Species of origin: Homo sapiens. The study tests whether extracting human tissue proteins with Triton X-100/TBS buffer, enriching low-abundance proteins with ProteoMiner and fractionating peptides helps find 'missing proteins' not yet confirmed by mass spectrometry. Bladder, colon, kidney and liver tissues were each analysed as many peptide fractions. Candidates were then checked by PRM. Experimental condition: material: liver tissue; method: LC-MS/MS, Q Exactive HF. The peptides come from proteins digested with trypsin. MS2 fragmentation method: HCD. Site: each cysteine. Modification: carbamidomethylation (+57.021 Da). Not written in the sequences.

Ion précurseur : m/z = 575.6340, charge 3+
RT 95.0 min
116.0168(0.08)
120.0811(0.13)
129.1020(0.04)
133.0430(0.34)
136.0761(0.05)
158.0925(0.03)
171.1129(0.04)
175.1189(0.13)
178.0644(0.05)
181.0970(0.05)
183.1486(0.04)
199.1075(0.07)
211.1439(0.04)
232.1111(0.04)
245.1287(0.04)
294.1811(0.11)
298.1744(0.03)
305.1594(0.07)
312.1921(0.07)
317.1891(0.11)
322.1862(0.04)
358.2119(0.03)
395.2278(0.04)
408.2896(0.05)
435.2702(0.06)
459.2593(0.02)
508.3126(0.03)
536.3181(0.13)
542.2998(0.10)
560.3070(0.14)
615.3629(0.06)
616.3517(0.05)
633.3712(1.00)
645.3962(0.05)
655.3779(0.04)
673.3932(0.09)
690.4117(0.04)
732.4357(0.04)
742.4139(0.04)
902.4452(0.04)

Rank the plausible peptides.
FPITTLCCVPTIFR
Assignment confidence: 0.99

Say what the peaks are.
120.0811 is Imm-F, 133.0430 is Imm-C(cam), 158.0925 is y1-NH3, 171.1129 is int. PT-CO, 175.1189 is y1, 181.0970 is int. PT-H2O, 183.1486 is int. PI-CO, 199.1075 is int. PT, 211.1439 is int. PI, 245.1287 is b2, 294.1811 is int. PIT-H2O, 298.1744 is int. VPT, 305.1594 is y2-NH3, 312.1921 is int. PIT, 317.1891 is y5++, 322.1862 is y2, 358.2119 is b3, 435.2702 is y3, 459.2593 is b4, 536.3181 is y4, 542.2998 is b5-H2O, 560.3070 is b5, 615.3629 is y5-H2O, 633.3712 is y5, 645.3962 is a6, 655.3779 is b6-H2O, 673.3932 is b6, 732.4357 is y6

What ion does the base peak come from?
Identity of m/z 633.3712: y5 - the last 5 residues (PTIFR), charge 1+.

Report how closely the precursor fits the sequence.
Calculation gives m/z 575.6336, hence an error of +0.7 ppm.

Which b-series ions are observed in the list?
b2, b3, b4, b5 and b6.

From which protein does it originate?
Acyl-coenzyme A synthetase ACSM5, mitochondrial (ACSM5, Q6NUN0), residues 312 to 325.